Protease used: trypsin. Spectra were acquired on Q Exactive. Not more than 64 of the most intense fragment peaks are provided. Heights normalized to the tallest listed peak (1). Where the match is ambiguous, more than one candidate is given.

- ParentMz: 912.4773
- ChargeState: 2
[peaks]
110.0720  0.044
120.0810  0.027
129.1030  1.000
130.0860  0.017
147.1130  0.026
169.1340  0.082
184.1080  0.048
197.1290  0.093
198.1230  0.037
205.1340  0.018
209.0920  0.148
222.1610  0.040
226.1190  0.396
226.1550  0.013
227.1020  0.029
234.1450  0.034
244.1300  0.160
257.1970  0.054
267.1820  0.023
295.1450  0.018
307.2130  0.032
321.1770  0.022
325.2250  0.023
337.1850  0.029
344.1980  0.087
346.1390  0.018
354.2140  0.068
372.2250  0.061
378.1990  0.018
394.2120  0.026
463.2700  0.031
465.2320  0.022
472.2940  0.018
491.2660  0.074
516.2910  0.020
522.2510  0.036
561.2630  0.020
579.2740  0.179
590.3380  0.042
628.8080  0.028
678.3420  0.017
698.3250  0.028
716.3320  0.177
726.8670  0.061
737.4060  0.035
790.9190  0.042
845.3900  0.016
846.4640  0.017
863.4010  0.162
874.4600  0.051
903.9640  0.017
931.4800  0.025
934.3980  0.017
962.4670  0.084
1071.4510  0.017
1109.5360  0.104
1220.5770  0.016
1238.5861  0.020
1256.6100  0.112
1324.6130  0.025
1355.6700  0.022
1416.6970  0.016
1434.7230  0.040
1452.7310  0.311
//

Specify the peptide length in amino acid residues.
Number of residues: 17.

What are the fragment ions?
Imm-H at 110.07, Imm-F at 120.08, y1-H2O at 129.10, y1-NH3 at 130.09, y1 at 147.11, int. PV-CO at 169.13, int. PV at 197.13, b2-H2O at 226.12, int. KP at 226.16, b2-NH3 at 227.10, y2 at 234.15, b2 at 244.13, int. KK at 257.20, int. FF at 295.15, y3 at 321.18, int. KPV at 325.23, int. PVF at 344.20, b3-H2O at 354.21, b3 at 372.23, y4 at 378.20, int. VFF at 394.21, y5 at 465.23, int. KPVF at 472.29, int. PVFF at 491.27, y6 at 522.25, y7-H2O at 561.26, y7 at 579.27, int. PVFFV at 590.34, y12++ at 628.81, y13++ at 678.34, y8-H2O at 698.33, y8 at 716.33, y14++ at 726.87, int. PVFFVF at 737.41, y15++ at 790.92, y9-H2O at 845.39, y9 at 863.40, precursor-NH3++ at 903.96, y10 at 962.47, y11 at 1109.54, y12-H2O at 1238.59, y12 at 1256.61, y13 at 1355.67, y14-H2O at 1434.72, y14 at 1452.73

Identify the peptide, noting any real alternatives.
DKKPVFFVFHGGSGSSK
How sure: very strong

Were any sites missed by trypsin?
1, after K2.

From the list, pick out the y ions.
y1, y2, y3, y4, y5, y6, y7, y8, y9, y10, y11, y12, y13, y14 and y15.

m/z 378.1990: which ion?
The ion y4 accounts for m/z 378.1990: the last 4 residues (GSSK), charge 1+.

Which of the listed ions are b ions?
b2 and b3.